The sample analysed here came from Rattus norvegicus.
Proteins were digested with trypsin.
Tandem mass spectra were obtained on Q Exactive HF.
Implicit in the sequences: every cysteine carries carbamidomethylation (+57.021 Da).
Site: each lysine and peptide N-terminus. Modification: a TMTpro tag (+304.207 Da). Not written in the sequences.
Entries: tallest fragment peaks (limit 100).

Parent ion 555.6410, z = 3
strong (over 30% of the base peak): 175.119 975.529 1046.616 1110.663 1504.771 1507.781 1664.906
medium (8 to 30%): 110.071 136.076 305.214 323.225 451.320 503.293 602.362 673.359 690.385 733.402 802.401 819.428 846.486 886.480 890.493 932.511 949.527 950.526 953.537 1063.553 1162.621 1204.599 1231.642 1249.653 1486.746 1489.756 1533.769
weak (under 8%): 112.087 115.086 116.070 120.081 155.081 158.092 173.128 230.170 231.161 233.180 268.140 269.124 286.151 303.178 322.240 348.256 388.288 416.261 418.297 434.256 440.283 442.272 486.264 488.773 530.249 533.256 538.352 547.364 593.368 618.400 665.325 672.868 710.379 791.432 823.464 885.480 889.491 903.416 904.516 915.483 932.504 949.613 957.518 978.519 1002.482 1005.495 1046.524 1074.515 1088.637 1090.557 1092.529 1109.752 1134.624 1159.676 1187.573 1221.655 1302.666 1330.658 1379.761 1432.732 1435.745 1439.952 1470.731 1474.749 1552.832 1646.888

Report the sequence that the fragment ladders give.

Precursor neutral mass is 1663.901 Da (m/z 555.6410, charge state 3+).

y-ion ladder, read starting at the C-terminus, from H2O plus a proton (19.018):
y1 175.119: +156.101 = R
y2 303.178: +128.059 = Q
y3 416.261: +113.083 = L/I
y4 503.293: +87.032 = S
y5 602.362: +99.069 = V
y6 733.402: +131.040 = M
y7 846.486: +113.084 = L/I
y8 975.529: +129.043 = E
y9 1090.557: +115.028 = D
y10 1204.599: +114.042 = N
What remains between the final y ion and the whole peptide (MH+)? 460.31 = R with the terminal +304.21

b-ion series, N-terminus onward, starting at 1.007 (a proton):
b 690.385: +689.378 = residues left unassigned
b 819.428: +129.043 = E
b 932.511: +113.083 = L/I
b 1063.553: +131.042 = M
b 1162.621: +99.068 = V
b 1249.653: +87.032 = S
Mass difference, last b ion to MH+ minus H2O: 397.24 = residues left unassigned

The peptide that matches is RNDELMVSLQR, with a calculated mass of 1663.900 Da. Telling L from I takes more than these masses.

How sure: 99%
Explained peaks: precursor 1664.906, y1 175.119, y8 975.529, b3 690.385, y6 733.402, b8 1249.653, y4 503.293, b6 1063.553, y5 602.362, y7 846.486, y10 1204.599, b8-H2O 1231.642, b7 1162.621, b4-NH3 802.401, b4 819.428, b3-NH3 673.359, whole tag 305.214, b5 932.511, y2-NH3 286.151, b5-NH3 915.483, y9 1090.557, y1-NH3 158.092, R-NH3 immonium 112.087, a8 1221.655, a7 1134.624, a5 904.516, y8-H2O 957.518, a4 791.432, y3 416.261, y10-NH3 1187.573, y2 303.178, b6-NH3 1046.524, y4-NH3 486.264, b1^2 231.161, b9-H2O^2 672.868, a2 547.364